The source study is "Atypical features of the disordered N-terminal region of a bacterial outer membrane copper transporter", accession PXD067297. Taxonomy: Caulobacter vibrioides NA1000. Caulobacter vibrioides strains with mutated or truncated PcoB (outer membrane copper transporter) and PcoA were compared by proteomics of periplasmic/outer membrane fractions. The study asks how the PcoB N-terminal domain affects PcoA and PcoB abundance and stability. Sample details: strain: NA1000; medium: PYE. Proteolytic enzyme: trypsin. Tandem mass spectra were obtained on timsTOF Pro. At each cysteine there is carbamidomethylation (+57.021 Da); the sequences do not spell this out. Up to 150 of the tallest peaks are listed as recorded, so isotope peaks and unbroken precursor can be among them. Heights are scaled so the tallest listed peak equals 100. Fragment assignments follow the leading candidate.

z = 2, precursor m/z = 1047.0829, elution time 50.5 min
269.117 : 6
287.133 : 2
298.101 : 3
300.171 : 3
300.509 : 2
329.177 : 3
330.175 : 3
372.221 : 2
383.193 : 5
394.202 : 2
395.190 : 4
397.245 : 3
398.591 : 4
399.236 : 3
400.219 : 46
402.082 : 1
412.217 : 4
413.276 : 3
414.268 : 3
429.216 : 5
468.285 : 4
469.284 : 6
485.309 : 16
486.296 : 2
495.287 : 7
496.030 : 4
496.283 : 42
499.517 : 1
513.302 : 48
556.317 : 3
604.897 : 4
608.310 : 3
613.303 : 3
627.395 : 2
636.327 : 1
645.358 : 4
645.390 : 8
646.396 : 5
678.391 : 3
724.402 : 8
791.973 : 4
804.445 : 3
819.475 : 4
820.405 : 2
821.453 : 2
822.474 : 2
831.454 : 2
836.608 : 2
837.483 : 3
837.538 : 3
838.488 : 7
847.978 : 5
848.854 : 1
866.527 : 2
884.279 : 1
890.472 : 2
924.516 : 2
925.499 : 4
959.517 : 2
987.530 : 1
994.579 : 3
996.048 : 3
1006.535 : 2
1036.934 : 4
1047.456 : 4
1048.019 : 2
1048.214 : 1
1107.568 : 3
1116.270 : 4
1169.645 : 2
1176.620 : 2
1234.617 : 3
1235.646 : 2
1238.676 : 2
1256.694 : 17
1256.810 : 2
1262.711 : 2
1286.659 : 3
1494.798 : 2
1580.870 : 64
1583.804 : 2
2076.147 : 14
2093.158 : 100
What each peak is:
int(TNA): 287.13
b3+: 329.18
b4-NH3+: 383.19
b4+: 400.22
int(PNIS): 412.22
a5+: 485.31
b5-H2O+: 495.29
b5-NH3+: 496.28
b5+: 513.30
y6-H2O+: 627.40
y6+: 645.39
y6+ M+1: 646.40
b7+: 724.40
b8-H2O+: 819.48
y8+: 831.45
b8+: 837.48
y16-H2O++: 838.49
b9+: 924.52
y9+: 959.52
y11+: 1169.65
y12-H2O+: 1238.68
y12+: 1256.69
b12+: 1262.71
y15+: 1580.87
parent+: 2093.16
Match: LTNALPNISPLQADGLQSLK - 0.90
Modified residues: none
Molecular formula: C92H157N25O30
Precursor error: -0.8 ppm
Share of listed intensity explained: 70%
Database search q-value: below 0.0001
Protein match: Long-chain fatty acid transport protein (CCNA_02179, A0A0H3CA13)
Species: Caulobacter vibrioides
Cleavage: one end was not made by the enzyme
Stretches of unproven order: L1-N3, P6-N7, P10-L11, A13-D14, G15-K20